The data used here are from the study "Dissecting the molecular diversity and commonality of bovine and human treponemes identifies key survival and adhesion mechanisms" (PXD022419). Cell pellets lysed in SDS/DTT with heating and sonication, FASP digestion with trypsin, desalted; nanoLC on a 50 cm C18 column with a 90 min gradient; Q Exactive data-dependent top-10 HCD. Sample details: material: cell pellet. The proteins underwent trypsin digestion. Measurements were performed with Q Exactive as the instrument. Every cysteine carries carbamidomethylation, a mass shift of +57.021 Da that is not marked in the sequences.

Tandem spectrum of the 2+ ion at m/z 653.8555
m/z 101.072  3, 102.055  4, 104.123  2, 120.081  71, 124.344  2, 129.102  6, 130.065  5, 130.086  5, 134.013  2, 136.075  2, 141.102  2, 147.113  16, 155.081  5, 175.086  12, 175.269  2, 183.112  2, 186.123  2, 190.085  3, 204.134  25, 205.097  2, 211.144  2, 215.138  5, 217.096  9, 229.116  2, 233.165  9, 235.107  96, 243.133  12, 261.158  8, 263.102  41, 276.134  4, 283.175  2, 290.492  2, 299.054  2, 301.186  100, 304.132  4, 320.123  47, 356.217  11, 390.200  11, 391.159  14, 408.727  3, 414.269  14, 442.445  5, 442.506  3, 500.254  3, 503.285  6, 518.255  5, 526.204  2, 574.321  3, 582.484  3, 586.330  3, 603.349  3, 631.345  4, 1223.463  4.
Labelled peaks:
147.113 y1 +K
204.134 y2 +G
301.186 y3 +P
414.269 y4 +L
263.102 b2 +DF
320.123 b3 +G
391.159 b4 +A
129.102 y1-18
130.086 y1-17
186.123 y2-18
283.175 y3-18
235.107 a2
155.081 int. PG
205.097 int. FG
211.144 int. LP
215.138 int. IE-28
233.165 int. FI-28
243.133 int. IE
261.158 int. FI
276.134 int. FGA
356.217 int. IEI
390.200 int. FIE
503.285 int. FIEI
102.055 immonium E
120.081 immonium F
Likeliest peptide: DFGAFIEILPGK
Certainty: 99%
Other contenders: nothing close
Modified residues: none
Elemental formula: C63H95N13O17
Explained intensity: 84%
Bond coverage: 7 of 11
Protein match: Polyribonucleotide nucleotidyltransferase (pnp, A0AA87NT67)
Residues the ladder does not order: D1-F2, F5-I8